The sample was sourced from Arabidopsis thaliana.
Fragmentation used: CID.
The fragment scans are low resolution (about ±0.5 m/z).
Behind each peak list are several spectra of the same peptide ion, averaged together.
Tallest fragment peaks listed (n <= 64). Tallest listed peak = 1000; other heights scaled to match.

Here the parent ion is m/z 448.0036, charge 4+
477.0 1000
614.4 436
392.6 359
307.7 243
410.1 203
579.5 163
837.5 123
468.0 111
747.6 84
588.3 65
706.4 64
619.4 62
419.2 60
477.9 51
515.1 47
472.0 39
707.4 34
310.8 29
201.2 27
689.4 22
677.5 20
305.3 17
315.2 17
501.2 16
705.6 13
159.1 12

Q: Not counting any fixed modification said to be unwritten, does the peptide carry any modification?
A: Yes, it bears an iTRAQ 8-plex tag on the N-terminus and an iTRAQ 8-plex tag on K10.

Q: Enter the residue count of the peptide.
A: 10 residues in total.

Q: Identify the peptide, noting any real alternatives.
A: [iTRAQ8plex]-AGWSMPIQYK[iTRAQ8plex]
ID confidence: near certain

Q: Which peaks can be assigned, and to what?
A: immonium W = 159.1 | y2++ = 307.7 | b5-H2O++ = 410.1 | b5++ = 419.2 | b6++ = 468.0 | y5++ = 477.0 | b8-H2O++ = 579.5 | b8++ = 588.3 | y2 = 614.4 | b3 = 619.4 | b4 = 706.4 | b5 or y4-H2O = 837.5

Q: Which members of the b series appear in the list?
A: b3, b4, b5, b6 and b8.